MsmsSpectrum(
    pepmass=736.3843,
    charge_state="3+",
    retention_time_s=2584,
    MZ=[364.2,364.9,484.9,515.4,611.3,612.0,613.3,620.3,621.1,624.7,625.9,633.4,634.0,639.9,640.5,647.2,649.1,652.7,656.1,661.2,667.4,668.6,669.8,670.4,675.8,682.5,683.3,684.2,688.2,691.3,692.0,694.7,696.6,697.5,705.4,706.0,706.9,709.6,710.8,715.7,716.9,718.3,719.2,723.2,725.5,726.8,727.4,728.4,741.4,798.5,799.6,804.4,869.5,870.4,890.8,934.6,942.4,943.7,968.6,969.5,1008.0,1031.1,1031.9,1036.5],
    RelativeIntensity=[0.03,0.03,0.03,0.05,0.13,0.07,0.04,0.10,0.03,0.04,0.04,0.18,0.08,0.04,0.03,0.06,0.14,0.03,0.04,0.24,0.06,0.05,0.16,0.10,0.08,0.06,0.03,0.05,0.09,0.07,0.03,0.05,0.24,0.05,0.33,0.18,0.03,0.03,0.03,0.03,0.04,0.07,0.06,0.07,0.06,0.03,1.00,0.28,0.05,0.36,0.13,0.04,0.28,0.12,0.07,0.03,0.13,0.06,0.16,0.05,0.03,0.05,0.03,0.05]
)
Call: IRDEADNGAPTVVAAPDSPLAK
Confidence: 99%
Elemental formula: C94H155N27O34; Error: +3.7 ppm; Share of listed intensity explained: 58%; Bond coverage: 7 of 21; Order not fixed by the main ion series: I1-A9, P10-V12, P16-D17, S18-A21
Interpreted peaks:
* 515.4 = y5
* 727.4 = y7
* 798.5 = y8
* 869.5 = y9
* 968.6 = y10
* 633.4 = y13++
* 942.4 = b9
* 620.3 = b12++
* 669.8 = b13++
* 705.4 = b14++
* 1031.1 = b21++
* 613.3 = y6-NH3
* 611.3 = b12-H2O++
* 696.6 = b14-H2O++
* 728.4 = y7 isotope
* 799.6 = y8 isotope
* 870.4 = y9 isotope

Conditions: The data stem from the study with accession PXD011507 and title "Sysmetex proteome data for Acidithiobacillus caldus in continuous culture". Sample from Acidithiobacillus caldus. Reference proteome of the acidophilic sulfur-oxidising bacterium Acidithiobacillus caldus grown axenically in continuous culture, part of a biomining project studying planktonic and biofilm cells of single and mixed acidophile cultures on chalcopyrite. Conditions of this sample: strain: DSM 8584; genome: GCF_000175575.2; setting: axenic continuous culture, 38 °C; medium: Mackintosh basal salt medium with 5 mM potassium tetrathionate, pH 2.0. Proteolysis: trypsin. Fragmentation was carried out by CID, with LTQ Orbitrap Elite as the instrument. Fragment tolerance: 0.5 m/z.